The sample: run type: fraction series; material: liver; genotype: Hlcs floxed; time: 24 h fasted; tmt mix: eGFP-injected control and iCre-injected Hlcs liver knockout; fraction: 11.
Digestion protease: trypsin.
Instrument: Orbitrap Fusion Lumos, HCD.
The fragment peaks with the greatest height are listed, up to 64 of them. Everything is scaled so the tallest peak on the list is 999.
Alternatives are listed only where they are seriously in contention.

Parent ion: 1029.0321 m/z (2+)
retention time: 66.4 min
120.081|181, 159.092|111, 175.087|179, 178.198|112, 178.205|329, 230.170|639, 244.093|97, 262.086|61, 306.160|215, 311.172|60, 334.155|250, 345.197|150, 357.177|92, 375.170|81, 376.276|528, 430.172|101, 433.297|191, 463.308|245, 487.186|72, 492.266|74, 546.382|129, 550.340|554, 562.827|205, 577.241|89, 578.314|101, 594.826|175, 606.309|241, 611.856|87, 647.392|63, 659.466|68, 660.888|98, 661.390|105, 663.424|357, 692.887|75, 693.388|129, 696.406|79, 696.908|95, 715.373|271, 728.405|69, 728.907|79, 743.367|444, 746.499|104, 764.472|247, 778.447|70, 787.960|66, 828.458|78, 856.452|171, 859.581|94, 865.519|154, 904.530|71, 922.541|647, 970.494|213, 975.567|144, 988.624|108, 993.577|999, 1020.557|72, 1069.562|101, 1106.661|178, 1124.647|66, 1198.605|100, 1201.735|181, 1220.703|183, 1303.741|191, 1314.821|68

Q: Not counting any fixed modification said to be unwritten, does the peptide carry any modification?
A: Yes, record oxidation on M6 and a TMT 6/10/11-plex tag on K16.

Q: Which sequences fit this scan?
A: FWQDLM(+15.99)NIAGTTLSSK(+229.16) [0.99]

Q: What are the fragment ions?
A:
- 376.276: y1 +K(+229.16)
- 463.308: y2 +S
- 550.340: y3 +S
- 663.424: y4 +L
- 764.472: y5 +T
- 865.519: y6 +T
- 922.541: y7 +G
- 993.577: y8 +A
- 1106.661: y9 +I
- 1220.703: y10 +N
- 334.155: b2 +FW
- 577.241: b4 +QD
- 904.530: y7-H2O
- 975.567: y8-H2O
- 1303.741: y11-CH4SO
- 306.160: a2
- 244.093: int. QD
- 262.086: int. M(+15.99)N
- 357.177: int. QDL
- 375.170: int. LM(+15.99)N
- 430.172: int. WQD
- 120.081: imm. F
- 159.092: imm. W
- 230.170: tag ion

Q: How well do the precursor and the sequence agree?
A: With a calculated m/z of 1029.0324, the error comes to -0.3 ppm.